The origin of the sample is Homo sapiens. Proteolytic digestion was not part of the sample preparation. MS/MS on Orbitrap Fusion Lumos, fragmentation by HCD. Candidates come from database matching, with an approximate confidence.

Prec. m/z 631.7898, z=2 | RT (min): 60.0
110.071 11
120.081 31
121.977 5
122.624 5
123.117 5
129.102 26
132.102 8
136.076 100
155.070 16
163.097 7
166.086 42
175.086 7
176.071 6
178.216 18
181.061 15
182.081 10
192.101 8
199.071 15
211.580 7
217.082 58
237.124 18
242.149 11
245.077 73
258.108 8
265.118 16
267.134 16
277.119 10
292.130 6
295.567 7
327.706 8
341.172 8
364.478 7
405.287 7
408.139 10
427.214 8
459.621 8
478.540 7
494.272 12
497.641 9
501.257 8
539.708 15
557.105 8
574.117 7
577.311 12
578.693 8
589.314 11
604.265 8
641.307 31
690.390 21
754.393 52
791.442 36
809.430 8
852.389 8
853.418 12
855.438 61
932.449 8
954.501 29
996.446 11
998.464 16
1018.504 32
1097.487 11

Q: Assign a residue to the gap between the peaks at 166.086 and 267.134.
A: The interval measures 101.048 and matches threonine (T), residue mass 101.048.

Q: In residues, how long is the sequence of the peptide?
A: A total of 10 residues.

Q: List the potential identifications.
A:
* DEYTLM[Oxidation]RATF (firm, 99%)

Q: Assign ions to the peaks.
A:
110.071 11 ?
120.081 31 imm F
121.977 5 ?
122.624 5 ?
123.117 5 ?
129.102 26 ?
132.102 8 ?
136.076 100 imm Y
155.070 16 ?
163.097 7 ?
166.086 42 y1
175.086 7 ?
176.071 6 ?
178.216 18 ?
181.061 15 ?
182.081 10 ?
192.101 8 ?
199.071 15 ?
211.580 7 ?
217.082 58 a2
237.124 18 YT-CO internal
242.149 11 ?
245.077 73 b2
258.108 8 ?
265.118 16 YT internal
267.134 16 y2
277.119 10 ?
292.130 6 ?
295.567 7 ?
327.706 8 ?
341.172 8 ?
364.478 7 ?
405.287 7 ?
408.139 10 b3
427.214 8 ?
459.621 8 ?
478.540 7 ?
494.272 12 y4
497.641 9 ?
501.257 8 ?
539.708 15 ?
557.105 8 ?
574.117 7 ?
577.311 12 y5-CH4SO
578.693 8 ?
589.314 11 ?
604.265 8 b5-H2O
641.307 31 y5
690.390 21 y6-CH4SO
754.393 52 y6
791.442 36 y7-CH4SO
809.430 8 ?
852.389 8 ?
853.418 12 ?
855.438 61 y7
932.449 8 b8-CH4SO
954.501 29 y8-CH4SO
996.446 11 b8
998.464 16 ?
1018.504 32 y8
1097.487 11 b9

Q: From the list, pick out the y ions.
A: y1, y2, y4, y5, y6, y7 and y8.

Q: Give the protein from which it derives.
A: Insulin receptor substrate 2 (IRS2, Q9Y4H2), residues 596 to 605.